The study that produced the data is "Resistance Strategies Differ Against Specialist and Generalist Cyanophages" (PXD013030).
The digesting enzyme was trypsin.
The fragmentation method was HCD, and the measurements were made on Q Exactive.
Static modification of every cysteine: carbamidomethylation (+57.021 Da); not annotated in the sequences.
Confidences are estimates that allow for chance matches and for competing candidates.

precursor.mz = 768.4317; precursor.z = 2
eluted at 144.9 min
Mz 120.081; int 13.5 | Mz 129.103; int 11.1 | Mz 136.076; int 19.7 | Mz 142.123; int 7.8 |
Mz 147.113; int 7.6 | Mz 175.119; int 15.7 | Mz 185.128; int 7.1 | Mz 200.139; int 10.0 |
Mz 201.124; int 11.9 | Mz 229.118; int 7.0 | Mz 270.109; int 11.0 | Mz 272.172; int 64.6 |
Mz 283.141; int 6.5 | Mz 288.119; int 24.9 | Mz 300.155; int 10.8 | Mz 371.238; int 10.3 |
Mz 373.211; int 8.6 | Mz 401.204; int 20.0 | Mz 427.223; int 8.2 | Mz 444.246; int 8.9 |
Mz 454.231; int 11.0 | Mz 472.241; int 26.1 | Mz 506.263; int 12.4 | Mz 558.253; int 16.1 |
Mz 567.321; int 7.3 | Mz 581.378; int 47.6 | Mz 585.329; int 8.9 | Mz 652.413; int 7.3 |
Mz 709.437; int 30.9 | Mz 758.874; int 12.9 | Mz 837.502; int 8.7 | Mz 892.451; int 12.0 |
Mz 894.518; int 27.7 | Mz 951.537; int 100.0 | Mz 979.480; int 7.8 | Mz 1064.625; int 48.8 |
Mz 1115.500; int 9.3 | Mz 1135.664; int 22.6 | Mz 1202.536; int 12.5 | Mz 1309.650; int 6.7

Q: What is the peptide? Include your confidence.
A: ATDLALGGQGAPLVPR
Confidence in the match: confident, 99%
Next best: none close

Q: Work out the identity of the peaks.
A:
* 175.119 = y1
* 272.172 = y2
* 371.238 = y3
* 581.378 = y5
* 652.413 = y6
* 709.437 = y7
* 837.502 = y8
* 894.518 = y9
* 951.537 = y10
* 1064.625 = y11
* 1135.664 = y12
* 288.119 = b3
* 401.204 = b4
* 472.241 = b5
* 585.329 = b6
* 270.109 = b3-18
* 454.231 = b5-18
* 373.211 = a4
* 444.246 = a5
* 185.128 = internal-LA
* 201.124 = internal-DL-28
* 229.118 = internal-DL
* 300.155 = internal-DLA

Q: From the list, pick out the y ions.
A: y1, y2, y3, y5, y6, y7, y8, y9, y10, y11 and y12.

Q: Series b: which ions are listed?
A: b3, b4, b5 and b6.

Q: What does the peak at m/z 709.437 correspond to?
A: What appears at m/z 709.437 is y7, namely the last 7 residues (GAPLVPR), charge 1+.

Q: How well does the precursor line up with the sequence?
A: The calculated m/z equals 768.4306; accordingly, the error equals +1.4 ppm.